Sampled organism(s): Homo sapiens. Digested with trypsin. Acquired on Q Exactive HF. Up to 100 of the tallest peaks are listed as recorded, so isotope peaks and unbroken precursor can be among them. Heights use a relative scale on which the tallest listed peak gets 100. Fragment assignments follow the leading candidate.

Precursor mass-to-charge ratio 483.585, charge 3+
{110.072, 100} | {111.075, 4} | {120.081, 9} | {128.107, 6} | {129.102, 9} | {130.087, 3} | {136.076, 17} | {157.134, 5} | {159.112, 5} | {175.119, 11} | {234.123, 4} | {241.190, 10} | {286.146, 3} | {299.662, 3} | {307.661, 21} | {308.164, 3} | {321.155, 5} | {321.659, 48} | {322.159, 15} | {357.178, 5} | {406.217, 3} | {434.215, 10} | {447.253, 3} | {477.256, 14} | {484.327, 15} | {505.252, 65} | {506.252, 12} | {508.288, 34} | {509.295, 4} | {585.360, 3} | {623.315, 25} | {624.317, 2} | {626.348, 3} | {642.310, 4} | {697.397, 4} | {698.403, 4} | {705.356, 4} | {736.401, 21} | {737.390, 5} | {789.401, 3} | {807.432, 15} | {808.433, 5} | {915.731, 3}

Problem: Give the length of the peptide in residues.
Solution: Residues: 12.

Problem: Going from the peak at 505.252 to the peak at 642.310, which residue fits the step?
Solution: The gap equals 137.058 and corresponds to histidine (H), which has a residue mass of 137.059.

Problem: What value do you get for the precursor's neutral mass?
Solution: Neutral mass = 3 × (m/z − 1.00728) = 1447.733 Da.

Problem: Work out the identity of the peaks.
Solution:
175.119 y1+
508.288 y4+
623.315 y5+
736.401 y6+
807.432 y7+
434.215 b3+
505.252 b4+
642.310 b5+
321.659 b5++
357.178 b6++
321.155 y2-NH3+
406.217 a3+
477.256 a4+
110.072 imm H
136.076 imm Y
111.075 imm H M+1
322.159 b5++ M+1
506.252 b4+ M+1
509.295 y4+ M+1
624.317 y5+ M+1
808.433 y7+ M+1

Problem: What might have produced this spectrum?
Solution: RNYAHALDGLYR
Confidence: 99%

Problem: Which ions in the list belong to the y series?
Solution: y1, y4, y5, y6 and y7.

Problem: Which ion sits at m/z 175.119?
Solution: The ion y1+ gives the peak at m/z 175.119; it corresponds to the last residue (R), charge 1+.

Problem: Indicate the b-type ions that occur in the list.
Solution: b3, b4, b5 and b6.

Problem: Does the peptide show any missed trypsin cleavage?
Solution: 1 missed: after R1.